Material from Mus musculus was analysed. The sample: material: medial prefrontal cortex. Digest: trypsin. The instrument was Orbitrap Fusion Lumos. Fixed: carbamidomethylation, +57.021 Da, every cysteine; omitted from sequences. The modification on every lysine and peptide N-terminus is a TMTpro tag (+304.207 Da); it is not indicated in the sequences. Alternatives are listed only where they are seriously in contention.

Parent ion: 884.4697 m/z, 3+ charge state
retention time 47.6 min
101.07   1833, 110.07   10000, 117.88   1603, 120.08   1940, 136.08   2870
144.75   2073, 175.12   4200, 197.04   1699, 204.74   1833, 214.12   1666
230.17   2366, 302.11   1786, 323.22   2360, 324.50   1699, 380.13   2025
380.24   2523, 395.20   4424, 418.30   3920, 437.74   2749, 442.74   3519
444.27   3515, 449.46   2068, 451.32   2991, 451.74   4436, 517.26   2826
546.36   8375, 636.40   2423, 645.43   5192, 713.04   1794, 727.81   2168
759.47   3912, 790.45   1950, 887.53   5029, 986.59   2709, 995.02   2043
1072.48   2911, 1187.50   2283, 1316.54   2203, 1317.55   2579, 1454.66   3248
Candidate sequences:
  LQVNQVVIHEDFIQSCFDR, 90%
Backbone bonds with an ion: 10 of 18
Taxon: Mus musculus
Neutral mass: 2650.387 Da
Residues whose order the peaks leave open: V7-H9, F12-D18
Peak assignments:
- 101.07: imm Q
- 110.07: imm H
- 120.08: imm F
- 175.12: y1
- 214.12: internal-VN
- 418.30: b1
- 546.36: b2
- 645.43: b3
- 759.47: b4
- 790.45: b11(2+)
- 887.53: b5
- 986.59: b6
- 1072.48: y8
- 1187.50: y9
- 1316.54: y10